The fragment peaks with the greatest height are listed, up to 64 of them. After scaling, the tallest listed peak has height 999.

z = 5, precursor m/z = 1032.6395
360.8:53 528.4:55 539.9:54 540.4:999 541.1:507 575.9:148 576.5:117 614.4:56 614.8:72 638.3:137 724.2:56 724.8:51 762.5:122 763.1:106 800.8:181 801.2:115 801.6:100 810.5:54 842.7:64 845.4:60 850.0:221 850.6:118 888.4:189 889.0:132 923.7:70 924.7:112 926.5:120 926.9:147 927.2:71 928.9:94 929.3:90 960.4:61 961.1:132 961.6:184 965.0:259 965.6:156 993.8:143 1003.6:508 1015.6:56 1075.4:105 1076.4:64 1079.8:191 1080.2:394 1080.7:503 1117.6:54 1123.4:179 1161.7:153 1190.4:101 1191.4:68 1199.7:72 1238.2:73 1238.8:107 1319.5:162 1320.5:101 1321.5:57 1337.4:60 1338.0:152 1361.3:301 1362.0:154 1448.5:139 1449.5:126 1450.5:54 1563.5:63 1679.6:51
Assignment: LAADEDDDDDDEEDDDEDDDDDDFDDEEAEEK[TMTpro]APVK[TMTpro]K[TMTpro]
Posterior probability: 0.99
Runners-up: n/a
Elemental formula: C191[13C]21H315N43[15N]6O99
Theoretical neutral mass: 5158.1647 Da
Precursor error: -0.7 ppm
Share of listed intensity explained: 38%
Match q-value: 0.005
Organism: Homo sapiens
Order not fixed by the main ion series: L1-D8, D15-E17, D20-K32, P34-K37
Marked peaks:
1079.8  y4
540.4  y4^2
575.9  y5^2
1003.6  y18^3
1080.2  y20^3
1199.7  y23^3
1238.2  y24^3
845.4  b8
960.4  b9
1075.4  b10
1190.4  b11
1319.5  b12
1448.5  b13
1563.5  b14
965.6  y3-NH3
1076.4  b10 13C
1191.4  b11 13C
1320.5  b12 13C
1449.5  b13 13C

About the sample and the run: Sample organism: Homo sapiens. Recorded for this sample: strain: Ramos; material: cells; extract: streptavidin enrichment of probe-labelled proteins (protein-directed ABPP); method: TMT multiplex, MS3, Orbitrap; multiplexed conditions: DMSO or competitors FWG-1A, FWG-1B, FWG-2A, FWG-2B (50 µM, 3 h) followed by alkyne probes FWG-3A, FWG-3B, FWG-4A, FWG-4B (10 µM, 1 h); fraction: 04. The enzyme used for digestion was trypsin. Fragmentation was done with CID. Low-resolution MS/MS; allow 0.5 m/z on fragment masses.